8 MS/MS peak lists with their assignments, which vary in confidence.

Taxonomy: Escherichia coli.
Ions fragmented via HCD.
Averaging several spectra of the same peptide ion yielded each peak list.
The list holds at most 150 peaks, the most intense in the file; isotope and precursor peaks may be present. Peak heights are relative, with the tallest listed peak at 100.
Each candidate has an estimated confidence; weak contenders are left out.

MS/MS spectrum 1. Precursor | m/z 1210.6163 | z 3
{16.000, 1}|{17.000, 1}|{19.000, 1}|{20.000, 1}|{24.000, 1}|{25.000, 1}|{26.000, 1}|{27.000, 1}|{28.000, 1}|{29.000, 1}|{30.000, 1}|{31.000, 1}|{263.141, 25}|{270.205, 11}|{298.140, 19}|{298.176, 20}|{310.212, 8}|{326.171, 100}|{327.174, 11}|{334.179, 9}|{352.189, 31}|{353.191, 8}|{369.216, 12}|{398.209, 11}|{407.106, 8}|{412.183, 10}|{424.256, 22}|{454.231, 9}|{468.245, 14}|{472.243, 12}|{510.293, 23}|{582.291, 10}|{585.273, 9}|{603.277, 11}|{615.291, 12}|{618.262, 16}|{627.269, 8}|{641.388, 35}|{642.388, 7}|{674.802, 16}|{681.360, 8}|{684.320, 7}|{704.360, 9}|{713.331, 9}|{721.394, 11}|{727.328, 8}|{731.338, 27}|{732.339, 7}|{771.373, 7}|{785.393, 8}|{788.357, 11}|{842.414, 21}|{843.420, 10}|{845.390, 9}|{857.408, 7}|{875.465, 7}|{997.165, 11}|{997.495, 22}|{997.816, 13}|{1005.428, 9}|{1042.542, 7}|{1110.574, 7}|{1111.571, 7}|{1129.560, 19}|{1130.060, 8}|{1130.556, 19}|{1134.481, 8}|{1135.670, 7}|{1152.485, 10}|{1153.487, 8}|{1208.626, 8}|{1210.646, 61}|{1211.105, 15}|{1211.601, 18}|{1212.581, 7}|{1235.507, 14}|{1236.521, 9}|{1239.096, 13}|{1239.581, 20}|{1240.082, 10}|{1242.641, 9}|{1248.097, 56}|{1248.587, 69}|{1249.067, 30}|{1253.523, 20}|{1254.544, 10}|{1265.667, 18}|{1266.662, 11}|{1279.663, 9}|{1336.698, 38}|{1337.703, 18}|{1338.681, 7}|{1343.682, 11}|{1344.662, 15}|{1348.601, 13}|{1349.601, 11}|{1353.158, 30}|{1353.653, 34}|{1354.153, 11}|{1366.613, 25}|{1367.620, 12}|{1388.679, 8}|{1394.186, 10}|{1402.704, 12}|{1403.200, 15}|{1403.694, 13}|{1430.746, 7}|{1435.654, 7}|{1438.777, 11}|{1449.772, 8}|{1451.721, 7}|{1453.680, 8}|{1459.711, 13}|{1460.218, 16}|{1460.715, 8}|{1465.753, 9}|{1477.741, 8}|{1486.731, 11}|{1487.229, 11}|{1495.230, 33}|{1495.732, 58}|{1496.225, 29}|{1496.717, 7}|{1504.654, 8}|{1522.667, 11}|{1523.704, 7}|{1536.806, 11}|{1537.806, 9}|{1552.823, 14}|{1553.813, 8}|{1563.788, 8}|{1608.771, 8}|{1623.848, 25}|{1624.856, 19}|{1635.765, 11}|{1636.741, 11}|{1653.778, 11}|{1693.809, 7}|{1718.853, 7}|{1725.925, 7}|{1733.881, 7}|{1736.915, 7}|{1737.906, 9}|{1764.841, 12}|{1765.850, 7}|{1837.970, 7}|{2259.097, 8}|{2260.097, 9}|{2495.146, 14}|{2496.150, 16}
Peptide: LTAGEMQGGC[Carbamidomethyl]FTISSIGGLGTTHFAPIVNAPEVAIL 0.90
Explained intensity: 56%; Species: Escherichia coli
Labelled peaks: 326.17 = internal PEV | 1248.59 = b25^2 isotope | 1495.73 = b30^2 isotope | 1248.10 = b25^2 | 641.39 = y6 | 1353.65 = b27^2 isotope | 1495.23 = b30^2 | 1353.16 = b27^2 | 1496.23 = b30^2 2nd isotope | 731.34 = b7 | 1366.61 = b13 | 510.29 = internal PEVAI | 424.26 = internal PIVN | 1253.52 = b12 | 1239.58 = b25-17^2 | 298.14 = internal APE | 1130.56 = b23-17^2 | 2496.15 = b25 isotope | 1460.22 = b29^2 isotope | 1403.20 = b28^2 isotope | 1344.66 = b27-17^2 | 1235.51 = b12-18 | 2495.15 = b25 | 1239.10 = b25-18^2 | 1459.71 = b29^2 | 1403.69 = b28^2 2nd isotope | 1348.60 = b13-18 | 1402.70 = b28^2 | 472.24 = b5 | 1367.62 = b13 isotope | 327.17 = internal PEV isotope | 1354.15 = b27^2 2nd isotope | 603.28 = b6 | 1653.78 = b16 | 1635.77 = b16-18 | 1487.23 = b30-17^2 isotope | 1636.74 = b16-17 | 1349.60 = b13-18 isotope | 1522.67 = b15-18 | 1486.73 = b30-17^2 | 788.36 = b8 | 1152.49 = b11 | 412.18 = internal NAPE | 1240.08 = b25-17^2 isotope | 1254.54 = b12 isotope | 1394.19 = b28-17^2 | 2260.10 = b23-18 isotope | 585.27 = b6-18 | 1236.52 = b12-18 isotope | 713.33 = b7-18 | 1005.43 = b10 | 454.23 = b5-18 | 845.39 = b9 | 1460.72 = b29^2 2nd isotope | 2259.10 = b23-18 | 310.21 = internal PIV | 1134.48 = b11-18 | 1453.68 = b14 | 1153.49 = b11 isotope | 1496.72 = b30^2 3rd isotope | 1135.67 = y11 | 1435.65 = b14-18 | 1212.58 = b24^2 | 642.39 = y6 isotope | 1693.81 = b17-17 | 875.47 = y17^2 | 732.34 = b7 isotope | 1523.70 = b15-17

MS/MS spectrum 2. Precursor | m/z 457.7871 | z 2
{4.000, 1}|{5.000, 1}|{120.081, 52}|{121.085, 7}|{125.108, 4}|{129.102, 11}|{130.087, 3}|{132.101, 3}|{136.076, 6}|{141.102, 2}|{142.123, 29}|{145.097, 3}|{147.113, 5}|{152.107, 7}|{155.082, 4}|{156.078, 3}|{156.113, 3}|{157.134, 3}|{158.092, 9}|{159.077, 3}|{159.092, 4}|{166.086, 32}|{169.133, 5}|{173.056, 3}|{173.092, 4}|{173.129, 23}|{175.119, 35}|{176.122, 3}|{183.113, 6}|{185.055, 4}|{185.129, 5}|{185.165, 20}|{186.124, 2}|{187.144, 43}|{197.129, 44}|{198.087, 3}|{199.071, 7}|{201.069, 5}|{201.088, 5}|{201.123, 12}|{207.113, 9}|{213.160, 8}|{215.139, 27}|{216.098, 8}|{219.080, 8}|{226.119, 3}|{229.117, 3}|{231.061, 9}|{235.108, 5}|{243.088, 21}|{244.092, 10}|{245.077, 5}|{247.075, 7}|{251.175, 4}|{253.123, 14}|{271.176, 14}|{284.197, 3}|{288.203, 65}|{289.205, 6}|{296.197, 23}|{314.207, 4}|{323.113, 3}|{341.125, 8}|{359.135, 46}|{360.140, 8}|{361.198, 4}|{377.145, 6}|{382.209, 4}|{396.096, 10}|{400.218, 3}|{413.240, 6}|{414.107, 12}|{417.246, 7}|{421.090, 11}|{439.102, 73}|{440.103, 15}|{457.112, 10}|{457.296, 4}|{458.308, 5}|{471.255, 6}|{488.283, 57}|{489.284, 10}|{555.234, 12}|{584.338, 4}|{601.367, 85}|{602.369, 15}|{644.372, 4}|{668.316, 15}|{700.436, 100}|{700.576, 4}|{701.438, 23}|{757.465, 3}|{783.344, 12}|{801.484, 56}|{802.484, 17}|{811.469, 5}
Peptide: LTVIAEIR 0.99
Explained intensity: 56%; Species: Escherichia coli
Labelled peaks: 700.44 = y6 | 601.37 = y5 | 288.20 = y2 | 488.28 = y4 | 801.48 = y7 | 197.13 = b2-18 | 187.14 = a2 | 175.12 = y1 | 215.14 = b2 | 296.20 = b3-18 | 701.44 = y6 isotope | 173.13 = internal TV-28 | 185.17 = internal VI-28 | 802.48 = y7 isotope | 602.37 = y5 isotope | 271.18 = y2-17 | 201.12 = internal TV | 489.28 = y4 isotope | 158.09 = y1-17 | 213.16 = internal VI | 417.25 = y3 | 289.21 = y2 isotope | 471.26 = y4-17 | 413.24 = internal VIAE | 183.11 = internal TV-18 | 185.13 = internal IA | 201.09 = internal AE | 314.21 = b3 | 584.34 = y5-17 | 173.09 = internal AE-28 | 284.20 = internal VIA | 157.13 = internal IA-28 | 176.12 = y1 isotope | 400.22 = y3-17

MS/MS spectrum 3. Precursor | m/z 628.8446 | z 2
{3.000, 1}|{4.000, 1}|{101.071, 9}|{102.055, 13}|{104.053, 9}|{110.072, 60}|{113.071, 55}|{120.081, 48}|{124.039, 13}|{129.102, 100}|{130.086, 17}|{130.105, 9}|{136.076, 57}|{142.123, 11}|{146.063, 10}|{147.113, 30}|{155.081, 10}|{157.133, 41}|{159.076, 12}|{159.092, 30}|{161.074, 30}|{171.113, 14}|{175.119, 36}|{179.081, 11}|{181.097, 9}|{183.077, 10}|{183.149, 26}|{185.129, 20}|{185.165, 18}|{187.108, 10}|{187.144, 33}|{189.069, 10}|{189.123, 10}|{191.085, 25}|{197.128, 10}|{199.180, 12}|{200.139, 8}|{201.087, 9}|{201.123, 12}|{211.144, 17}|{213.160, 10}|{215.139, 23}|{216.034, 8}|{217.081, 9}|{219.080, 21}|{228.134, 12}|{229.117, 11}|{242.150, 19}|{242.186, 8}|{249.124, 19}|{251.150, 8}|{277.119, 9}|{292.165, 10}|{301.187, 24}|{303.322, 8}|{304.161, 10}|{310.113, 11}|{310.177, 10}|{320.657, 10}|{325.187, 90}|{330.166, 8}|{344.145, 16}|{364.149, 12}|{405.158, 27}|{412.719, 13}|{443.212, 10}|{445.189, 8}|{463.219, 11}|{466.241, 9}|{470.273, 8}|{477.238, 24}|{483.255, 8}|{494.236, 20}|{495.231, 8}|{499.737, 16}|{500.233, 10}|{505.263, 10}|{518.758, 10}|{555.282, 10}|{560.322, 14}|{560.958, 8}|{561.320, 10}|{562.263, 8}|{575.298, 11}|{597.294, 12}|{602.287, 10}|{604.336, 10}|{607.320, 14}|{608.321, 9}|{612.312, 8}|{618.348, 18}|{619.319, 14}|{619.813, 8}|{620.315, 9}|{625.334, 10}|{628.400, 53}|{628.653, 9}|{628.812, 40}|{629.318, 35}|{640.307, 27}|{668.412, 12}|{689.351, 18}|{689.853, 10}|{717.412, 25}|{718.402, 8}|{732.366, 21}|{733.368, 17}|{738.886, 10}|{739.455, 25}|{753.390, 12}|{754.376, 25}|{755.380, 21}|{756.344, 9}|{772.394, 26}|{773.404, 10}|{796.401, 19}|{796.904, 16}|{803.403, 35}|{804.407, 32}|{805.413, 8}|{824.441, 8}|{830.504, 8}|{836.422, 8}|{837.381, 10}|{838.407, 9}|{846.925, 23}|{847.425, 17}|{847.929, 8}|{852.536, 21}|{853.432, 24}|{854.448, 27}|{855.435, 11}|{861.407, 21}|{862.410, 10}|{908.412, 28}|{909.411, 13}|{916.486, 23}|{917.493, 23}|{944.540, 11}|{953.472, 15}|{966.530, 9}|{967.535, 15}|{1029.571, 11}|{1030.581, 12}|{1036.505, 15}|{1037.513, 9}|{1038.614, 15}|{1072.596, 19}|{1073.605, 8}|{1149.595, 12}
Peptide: M[Oxidation]AWLAVVVSHK 0.90
Explained intensity: 16%; Species: Escherichia coli
Labelled peaks: 129.10 = y1-18 | 110.07 = immonium H | 147.11 = y1 | 159.09 = immonium W | 405.16 = b3 | 191.09 = a2 | 739.46 = y7 | 852.54 = y8 | 219.08 = b2 | 130.09 = y1-17 | 1038.61 = y9 | 668.41 = y6 | 155.08 = b2-64 | 104.05 = immonium M | 130.11 = y1-18 isotope | 470.27 = y4

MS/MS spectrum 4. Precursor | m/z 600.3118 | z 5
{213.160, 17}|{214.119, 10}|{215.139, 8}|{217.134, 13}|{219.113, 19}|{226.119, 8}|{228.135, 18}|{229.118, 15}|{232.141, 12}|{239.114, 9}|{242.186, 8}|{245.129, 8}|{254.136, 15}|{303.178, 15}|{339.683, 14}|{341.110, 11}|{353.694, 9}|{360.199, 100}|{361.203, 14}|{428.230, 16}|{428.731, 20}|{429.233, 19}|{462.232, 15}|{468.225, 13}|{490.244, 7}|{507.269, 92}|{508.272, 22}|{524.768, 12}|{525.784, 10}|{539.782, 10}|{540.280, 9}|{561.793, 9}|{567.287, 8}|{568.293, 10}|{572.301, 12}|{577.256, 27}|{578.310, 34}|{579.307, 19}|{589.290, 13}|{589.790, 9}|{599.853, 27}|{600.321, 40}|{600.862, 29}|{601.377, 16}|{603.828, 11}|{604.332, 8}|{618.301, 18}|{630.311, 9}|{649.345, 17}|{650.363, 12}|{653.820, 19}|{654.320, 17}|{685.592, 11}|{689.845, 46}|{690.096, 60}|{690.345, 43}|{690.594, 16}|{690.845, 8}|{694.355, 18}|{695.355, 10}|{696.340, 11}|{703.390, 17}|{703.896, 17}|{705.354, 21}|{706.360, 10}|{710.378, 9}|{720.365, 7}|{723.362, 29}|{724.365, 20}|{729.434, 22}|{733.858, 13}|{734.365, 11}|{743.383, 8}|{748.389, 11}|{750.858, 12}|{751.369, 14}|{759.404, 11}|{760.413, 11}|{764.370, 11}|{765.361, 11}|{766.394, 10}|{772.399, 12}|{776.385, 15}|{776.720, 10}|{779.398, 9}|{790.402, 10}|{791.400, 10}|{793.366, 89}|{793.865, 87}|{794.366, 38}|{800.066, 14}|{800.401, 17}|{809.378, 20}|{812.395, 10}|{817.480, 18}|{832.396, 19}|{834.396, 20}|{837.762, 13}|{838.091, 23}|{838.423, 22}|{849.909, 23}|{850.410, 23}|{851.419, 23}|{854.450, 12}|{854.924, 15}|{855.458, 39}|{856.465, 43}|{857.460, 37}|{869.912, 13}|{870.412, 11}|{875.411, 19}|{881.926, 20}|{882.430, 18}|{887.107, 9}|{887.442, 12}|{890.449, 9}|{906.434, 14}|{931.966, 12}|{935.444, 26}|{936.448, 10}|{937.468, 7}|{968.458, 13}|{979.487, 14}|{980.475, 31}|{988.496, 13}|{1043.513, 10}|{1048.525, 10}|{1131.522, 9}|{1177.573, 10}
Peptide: MKNILAIQSHVVYGHAGNSAAEFPMRR 0.90
Explained intensity: 11%; Species: Escherichia coli
Labelled peaks: 838.09 = y23^3 isotope | 838.42 = y23^3 2nd isotope | 881.93 = y16^2 | 832.40 = y15^2 | 653.82 = y12^2 | 882.43 = y16^2 isotope | 618.30 = y11^2 | 654.32 = y12^2 isotope | 800.40 = y22^3 isotope | 776.39 = y21^3 | 800.07 = y22^3 | 751.37 = y14^2 isotope | 837.76 = y23^3 | 750.86 = y14^2 | 1043.51 = y19^2 | 776.72 = y21^3 isotope | 353.69 = y5^2

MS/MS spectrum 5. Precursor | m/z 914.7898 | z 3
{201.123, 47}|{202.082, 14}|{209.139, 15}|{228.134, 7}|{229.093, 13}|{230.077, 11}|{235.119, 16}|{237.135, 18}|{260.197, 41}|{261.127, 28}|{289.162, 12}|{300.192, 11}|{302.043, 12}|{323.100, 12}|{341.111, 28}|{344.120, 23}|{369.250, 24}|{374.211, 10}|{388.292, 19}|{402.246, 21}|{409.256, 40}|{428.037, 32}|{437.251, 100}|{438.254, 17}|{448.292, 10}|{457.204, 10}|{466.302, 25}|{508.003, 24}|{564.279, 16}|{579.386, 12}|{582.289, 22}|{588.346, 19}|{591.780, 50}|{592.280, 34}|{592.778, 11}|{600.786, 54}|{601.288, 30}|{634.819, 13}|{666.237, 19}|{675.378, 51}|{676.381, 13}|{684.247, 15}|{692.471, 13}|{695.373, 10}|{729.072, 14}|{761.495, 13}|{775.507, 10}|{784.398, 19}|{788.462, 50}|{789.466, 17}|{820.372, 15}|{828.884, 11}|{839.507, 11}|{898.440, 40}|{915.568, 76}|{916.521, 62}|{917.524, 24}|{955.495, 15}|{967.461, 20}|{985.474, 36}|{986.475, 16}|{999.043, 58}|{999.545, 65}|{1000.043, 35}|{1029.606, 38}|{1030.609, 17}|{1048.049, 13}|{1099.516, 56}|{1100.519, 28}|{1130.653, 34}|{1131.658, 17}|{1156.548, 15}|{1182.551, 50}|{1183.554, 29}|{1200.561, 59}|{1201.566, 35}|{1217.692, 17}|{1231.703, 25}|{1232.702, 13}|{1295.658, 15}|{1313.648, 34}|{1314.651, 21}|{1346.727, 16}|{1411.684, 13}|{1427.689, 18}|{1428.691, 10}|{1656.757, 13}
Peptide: M[Oxidation]GRFLGEIM[Oxidation]TNNDTTLQLSSVLNR 0.90
Explained intensity: 21%
Labelled peaks: 916.52 = y8 | 675.38 = y6 | 788.46 = y7 | 1029.61 = y9 | 1130.65 = y10 | 1231.70 = y11 | 917.52 = y8 isotope | 344.12 = internal NND | 402.25 = y3 | 588.35 = y5 | 789.47 = y7 isotope | 1131.66 = y10 isotope | 1030.61 = y9 isotope | 1346.73 = y12 | 1232.70 = y11 isotope | 676.38 = y6 isotope | 289.16 = y2 | 300.19 = internal SVL

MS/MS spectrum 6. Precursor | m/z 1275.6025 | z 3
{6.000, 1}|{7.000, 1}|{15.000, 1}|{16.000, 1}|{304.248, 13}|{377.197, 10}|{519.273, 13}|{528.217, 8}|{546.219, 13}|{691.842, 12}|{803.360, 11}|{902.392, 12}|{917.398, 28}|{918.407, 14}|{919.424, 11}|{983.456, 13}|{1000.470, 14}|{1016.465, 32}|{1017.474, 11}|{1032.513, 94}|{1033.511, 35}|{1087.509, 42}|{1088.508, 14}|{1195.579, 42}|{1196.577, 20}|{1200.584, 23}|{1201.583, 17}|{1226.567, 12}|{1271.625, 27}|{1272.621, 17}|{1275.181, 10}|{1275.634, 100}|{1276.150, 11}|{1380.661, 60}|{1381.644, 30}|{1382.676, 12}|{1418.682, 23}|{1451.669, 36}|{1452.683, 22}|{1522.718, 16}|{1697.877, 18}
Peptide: MLVSSDKLSNDPM[Oxidation]N[Deamidated]VIDWVNMFALAVNEENAAGGR 0.15; else MLVSSDKLSN[Deamidated]DPMNVIDWVNM[Oxidation]FALAVNEENAAGGR 0.10; else MLVSSDKLSNDPMN[Deamidated]VIDWVNM[Oxidation]FALAVNEENAAGGR 0.10; else MLVSSDKLSNDPMNVIDWVN[Deamidated]M[Oxidation]FALAVNEENAAGGR 0.10; else another sequence or form 0.55
Positional isomers that this scan does not fully resolve.
Labelled peaks for the first candidate: 1087.51 = y11 | 1016.47 = y10 | 917.40 = y9 | 1271.63 = y13 | 1200.58 = y12 | 1418.68 = y14 | 1272.62 = y13 isotope | 1201.58 = y12 isotope | 918.41 = y9 isotope | 1088.51 = y11 isotope | 919.42 = y9 2nd isotope | 1017.47 = y10 isotope | 803.36 = y8

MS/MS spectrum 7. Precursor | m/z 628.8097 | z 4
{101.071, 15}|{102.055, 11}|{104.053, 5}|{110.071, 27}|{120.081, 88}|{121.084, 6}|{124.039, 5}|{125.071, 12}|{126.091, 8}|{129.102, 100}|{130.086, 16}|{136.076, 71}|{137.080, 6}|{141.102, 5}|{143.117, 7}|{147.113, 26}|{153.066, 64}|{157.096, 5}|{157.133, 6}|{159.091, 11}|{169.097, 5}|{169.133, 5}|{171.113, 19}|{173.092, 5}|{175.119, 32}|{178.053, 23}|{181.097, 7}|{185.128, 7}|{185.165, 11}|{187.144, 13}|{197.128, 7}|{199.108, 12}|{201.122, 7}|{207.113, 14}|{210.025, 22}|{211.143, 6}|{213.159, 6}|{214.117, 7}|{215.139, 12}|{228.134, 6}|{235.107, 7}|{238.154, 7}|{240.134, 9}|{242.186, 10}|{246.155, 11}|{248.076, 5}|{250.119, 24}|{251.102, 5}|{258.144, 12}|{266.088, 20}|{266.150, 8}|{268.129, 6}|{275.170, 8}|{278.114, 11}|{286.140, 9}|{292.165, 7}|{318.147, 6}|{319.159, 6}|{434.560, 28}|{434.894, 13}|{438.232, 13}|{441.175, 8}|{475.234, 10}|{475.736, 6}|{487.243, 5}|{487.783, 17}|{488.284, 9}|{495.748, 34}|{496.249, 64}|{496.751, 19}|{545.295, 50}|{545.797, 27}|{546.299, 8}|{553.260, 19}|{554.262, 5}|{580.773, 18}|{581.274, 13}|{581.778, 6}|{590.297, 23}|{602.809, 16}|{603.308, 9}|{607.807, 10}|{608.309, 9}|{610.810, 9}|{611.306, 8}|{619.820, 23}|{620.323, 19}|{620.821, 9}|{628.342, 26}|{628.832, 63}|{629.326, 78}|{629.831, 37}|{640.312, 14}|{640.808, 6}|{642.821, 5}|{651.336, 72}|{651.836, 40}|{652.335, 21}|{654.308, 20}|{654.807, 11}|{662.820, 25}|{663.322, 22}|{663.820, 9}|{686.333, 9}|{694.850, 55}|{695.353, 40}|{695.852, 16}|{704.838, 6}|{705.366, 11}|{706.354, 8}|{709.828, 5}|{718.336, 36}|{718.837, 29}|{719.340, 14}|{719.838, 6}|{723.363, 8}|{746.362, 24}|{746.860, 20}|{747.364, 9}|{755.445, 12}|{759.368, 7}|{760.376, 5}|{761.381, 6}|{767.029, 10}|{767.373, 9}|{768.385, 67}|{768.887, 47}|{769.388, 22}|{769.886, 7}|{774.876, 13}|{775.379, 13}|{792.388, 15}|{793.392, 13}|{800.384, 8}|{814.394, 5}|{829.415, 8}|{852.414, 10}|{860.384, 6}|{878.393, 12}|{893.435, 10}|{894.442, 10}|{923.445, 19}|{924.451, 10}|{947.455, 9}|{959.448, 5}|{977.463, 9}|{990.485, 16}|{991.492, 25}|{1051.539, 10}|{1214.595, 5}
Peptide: LTM[Oxidation]EKGDSVFSPDDRIGQLTMR 0.99
Explained intensity: 32%; Species: Escherichia coli
Labelled peaks: 120.08 = immonium F | 651.34 = y11^2 | 768.39 = y13^2 | 694.85 = y12^2 | 545.30 = y9^2 | 768.89 = y13^2 isotope | 695.35 = y12^2 isotope | 651.84 = y11^2 isotope | 175.12 = y1 | 434.56 = y11^3 | 545.80 = y9^2 isotope | 769.39 = y13^2 2nd isotope | 652.34 = y11^2 2nd isotope | 487.78 = y8^2 | 602.81 = y10^2 | 695.85 = y12^2 2nd isotope | 101.07 = immonium Q | 434.89 = y11^3 isotope | 187.14 = a2 | 215.14 = b2 | 878.39 = b8 | 102.06 = immonium E | 705.37 = y6 | 603.31 = y10^2 isotope | 488.28 = y8^2 isotope | 686.33 = y12-17^2 | 977.46 = b9 | 947.46 = y17^2 | 800.38 = y21^3 | 546.30 = y9^2 2nd isotope | 769.89 = y13^2 3rd isotope | 197.13 = b2-18 | 121.08 = immonium F isotope | 860.38 = b8-18 | 959.45 = b9-18 | 642.82 = y11-17^2 | 814.39 = b8-64 | 104.05 = immonium M

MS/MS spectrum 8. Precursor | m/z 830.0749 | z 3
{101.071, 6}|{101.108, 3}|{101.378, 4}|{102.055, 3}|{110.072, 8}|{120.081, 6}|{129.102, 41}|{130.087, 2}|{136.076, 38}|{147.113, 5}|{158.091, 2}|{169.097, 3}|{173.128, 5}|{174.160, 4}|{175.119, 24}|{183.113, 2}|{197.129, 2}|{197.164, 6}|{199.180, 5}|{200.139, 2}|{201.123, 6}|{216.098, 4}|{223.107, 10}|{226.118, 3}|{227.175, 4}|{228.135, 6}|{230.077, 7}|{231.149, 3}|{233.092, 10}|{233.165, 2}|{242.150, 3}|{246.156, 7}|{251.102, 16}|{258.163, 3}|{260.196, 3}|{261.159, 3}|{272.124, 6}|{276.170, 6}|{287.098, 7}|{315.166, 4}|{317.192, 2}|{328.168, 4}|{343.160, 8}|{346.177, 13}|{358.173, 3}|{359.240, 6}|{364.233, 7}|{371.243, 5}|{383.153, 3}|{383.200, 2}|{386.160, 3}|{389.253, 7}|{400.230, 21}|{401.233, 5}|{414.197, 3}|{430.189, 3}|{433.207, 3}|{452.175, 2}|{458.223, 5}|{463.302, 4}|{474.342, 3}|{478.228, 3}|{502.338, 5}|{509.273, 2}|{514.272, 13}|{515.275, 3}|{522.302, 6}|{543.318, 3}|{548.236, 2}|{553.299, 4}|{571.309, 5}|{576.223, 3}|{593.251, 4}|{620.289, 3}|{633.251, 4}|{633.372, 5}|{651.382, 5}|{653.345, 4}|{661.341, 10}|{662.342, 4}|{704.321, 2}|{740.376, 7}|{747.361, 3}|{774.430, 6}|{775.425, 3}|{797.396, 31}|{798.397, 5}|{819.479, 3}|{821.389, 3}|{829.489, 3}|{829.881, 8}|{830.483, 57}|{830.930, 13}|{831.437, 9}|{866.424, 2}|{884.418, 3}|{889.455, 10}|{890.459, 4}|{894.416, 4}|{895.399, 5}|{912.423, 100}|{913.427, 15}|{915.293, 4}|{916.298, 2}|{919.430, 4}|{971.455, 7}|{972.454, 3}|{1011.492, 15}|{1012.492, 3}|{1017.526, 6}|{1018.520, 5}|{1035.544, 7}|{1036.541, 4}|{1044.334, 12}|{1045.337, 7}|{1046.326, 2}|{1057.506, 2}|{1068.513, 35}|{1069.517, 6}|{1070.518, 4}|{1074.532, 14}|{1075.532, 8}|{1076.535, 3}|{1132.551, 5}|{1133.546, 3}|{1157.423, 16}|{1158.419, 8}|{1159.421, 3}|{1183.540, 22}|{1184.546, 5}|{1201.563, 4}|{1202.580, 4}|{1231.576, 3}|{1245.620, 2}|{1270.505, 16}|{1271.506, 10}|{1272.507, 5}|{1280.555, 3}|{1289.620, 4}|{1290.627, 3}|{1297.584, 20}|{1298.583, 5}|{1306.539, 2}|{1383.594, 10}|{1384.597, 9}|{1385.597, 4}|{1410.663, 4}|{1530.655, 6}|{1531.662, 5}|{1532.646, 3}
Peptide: LLHVSTPASEYSQ[Deamidated]GQDLFNPQR 0.98
Explained intensity: 23%; Species: Escherichia coli
Labelled peaks: 136.08 = immonium Y | 175.12 = y1 | 400.23 = y3 | 1074.53 = y9 | 514.27 = y4 | 661.34 = y5 | 889.46 = y7 | 110.07 = immonium H | 1075.53 = y9 isotope | 1035.54 = b10 | 364.23 = b3 | 101.07 = immonium Q | 774.43 = y6 | 120.08 = immonium F | 651.38 = b6 | 199.18 = a2 | 401.23 = y3 isotope | 633.37 = b6-18 | 227.18 = b2 | 890.46 = y7 isotope | 1036.54 = b10 isotope | 662.34 = y5 isotope | 919.43 = y16^2 | 463.30 = b4 | 775.43 = y6 isotope | 414.20 = internal GQDL | 102.06 = immonium E | 819.48 = b8 | 515.28 = y4 isotope | 1076.54 = y9 2nd isotope | 158.09 = y1-17 | 1057.51 = y9-17 | 383.20 = y3-17 | 548.24 = internal PASEY | 317.19 = b6-18^2